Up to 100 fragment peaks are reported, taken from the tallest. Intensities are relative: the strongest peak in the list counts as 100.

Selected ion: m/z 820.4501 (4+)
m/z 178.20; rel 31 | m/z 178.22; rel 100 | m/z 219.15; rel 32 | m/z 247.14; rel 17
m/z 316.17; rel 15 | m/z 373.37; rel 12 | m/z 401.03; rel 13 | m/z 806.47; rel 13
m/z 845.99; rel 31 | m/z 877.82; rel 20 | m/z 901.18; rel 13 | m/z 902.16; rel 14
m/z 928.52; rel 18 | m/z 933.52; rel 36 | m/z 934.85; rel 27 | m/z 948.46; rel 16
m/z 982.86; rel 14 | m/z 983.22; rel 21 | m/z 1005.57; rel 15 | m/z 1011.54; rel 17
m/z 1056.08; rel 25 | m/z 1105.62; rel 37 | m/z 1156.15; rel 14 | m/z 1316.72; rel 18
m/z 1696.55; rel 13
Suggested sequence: VFSFPAPSHVVTATFPYTTILSIWLATRR [0.90]
Mods: none
Molecular formula: C157H236N38O39
Mass error: +1.9 ppm
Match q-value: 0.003
From protein: Testis-expressed protein 264 (TEX264, Q9Y6I9)
Location: 122-150
Protein's organism: Homo sapiens
Observed mass: 3277.771 Da
Order not fixed by the main ion series: V1-F2, S3-F4, A6-V10, A13-F15, P16-R29
Explained peaks:
y19(2+)	1105.62
y25(3+)	933.52
a2	219.15
y14(2+)	845.99
y18(2+)	1056.08
b2	247.14
b3-H2O	316.17
y17(2+)	1005.57
y24(3+)	901.18

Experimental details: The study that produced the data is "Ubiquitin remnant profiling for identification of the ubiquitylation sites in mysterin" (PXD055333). Species: Homo sapiens. Sample conditions: strain: HEK293T; material: cells; genotype: mysterin RING finger and RZ finger mutant (H4014N/H4509A) overexpression; extract: K-ε-GG ubiquitin remnant peptide enrichment. The digestion used trypsin. Instrument = Orbitrap Fusion Lumos; fragmentation = HCD.